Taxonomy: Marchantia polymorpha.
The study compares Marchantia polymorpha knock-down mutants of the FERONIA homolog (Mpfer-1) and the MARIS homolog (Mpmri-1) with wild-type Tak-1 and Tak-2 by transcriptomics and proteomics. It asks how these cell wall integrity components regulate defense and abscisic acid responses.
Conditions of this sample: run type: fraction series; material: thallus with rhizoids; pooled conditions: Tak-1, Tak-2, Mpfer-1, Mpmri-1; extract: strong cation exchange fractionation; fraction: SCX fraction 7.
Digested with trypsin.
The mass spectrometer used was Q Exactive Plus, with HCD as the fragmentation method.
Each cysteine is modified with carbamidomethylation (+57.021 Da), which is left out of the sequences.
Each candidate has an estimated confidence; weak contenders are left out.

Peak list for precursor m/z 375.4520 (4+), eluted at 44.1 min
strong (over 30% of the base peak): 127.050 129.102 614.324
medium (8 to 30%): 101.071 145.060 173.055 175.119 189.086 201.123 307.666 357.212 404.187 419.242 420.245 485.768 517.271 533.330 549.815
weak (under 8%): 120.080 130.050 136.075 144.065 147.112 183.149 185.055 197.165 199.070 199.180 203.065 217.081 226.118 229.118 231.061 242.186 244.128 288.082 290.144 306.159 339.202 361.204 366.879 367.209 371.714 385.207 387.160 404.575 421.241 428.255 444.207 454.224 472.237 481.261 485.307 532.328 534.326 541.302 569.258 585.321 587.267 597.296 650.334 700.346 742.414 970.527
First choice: GDDIKDLKPLNDR (0.99)
Formula: C63H107N19O23; Calculated monoisotopic mass: 1497.7787 Da; Error: +0.1 ppm; Source protein: 20 kDa chaperonin, chloroplastic (AXG93_1040s1240, A0A176VF36); Species: Marchantia polymorpha; Measured neutral mass: 1497.779 Da; Residues the ladder does not order: none
What each peak is:
145.060	a2
173.055	b2
175.119	y1
201.123	internal DI-28
203.065	internal DD-28
229.118	internal DI
231.061	internal DD
242.186	internal IK
244.128	internal KD
288.082	b3
290.144	y2
307.666	y5^2+
357.212	internal DIK
366.879	y9^3+
371.714	y6^2+
387.160	y3-17
404.187	y3
404.575	y10^3+
428.255	y7^2+
472.237	internal DDIK
481.261	y12^3+
485.307	internal KDLK
485.768	y8^2+
517.271	y4
541.302	y9-17^2+
549.815	y9^2+
597.296	y5-17
614.324	y5
742.414	y6
970.527	y8